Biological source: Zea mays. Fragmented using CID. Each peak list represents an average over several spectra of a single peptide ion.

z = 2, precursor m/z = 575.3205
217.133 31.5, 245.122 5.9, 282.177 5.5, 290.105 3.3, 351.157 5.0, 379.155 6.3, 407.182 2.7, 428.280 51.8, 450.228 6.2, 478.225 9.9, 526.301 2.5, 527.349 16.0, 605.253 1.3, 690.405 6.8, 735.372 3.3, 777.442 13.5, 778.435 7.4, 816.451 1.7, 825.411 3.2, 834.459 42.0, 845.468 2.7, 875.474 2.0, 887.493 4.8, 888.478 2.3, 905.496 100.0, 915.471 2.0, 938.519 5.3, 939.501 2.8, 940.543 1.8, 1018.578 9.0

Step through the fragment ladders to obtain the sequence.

Precursor at m/z 575.3205 and 2+, hence neutral mass 1148.626 Da.

y ions, from the C-terminus, starting at water plus a proton (19.018):
y? 428.280: +409.262 = a gap, not read here
y? 527.349: +99.069 = V
y? 690.405: +163.056 = Y
y? 777.442: +87.037 = S
y? 834.459: +57.017 = G
y? 905.496: +71.037 = A
y? 1018.578: +113.082 = L/I
From the last y ion to the intact peptide (MH+): 131.06 = M

Together the steps give MLAGSYV[409.262 Da], with each open stretch written as its mass. Each L may be isoleucine.

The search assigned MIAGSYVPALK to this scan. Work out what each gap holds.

409.262: PALK, 409.269 by calculation
Total: 1148.626 Da calculated, 1148.626 Da from the precursor.

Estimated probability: 99%
Marked peaks: 217.13 = a2, 282.18 = int PAL, 379.16 = int AGSY, 407.18 = int GSYV, 428.28 = y4, 527.35 = y5, 690.41 = y6, 777.44 = y7, 778.44 = y7 M+1, 816.45 = y8-H2O, 834.46 = y8, 887.49 = y9-H2O, 888.48 = y9-NH3, 905.50 = y9, 1018.58 = y10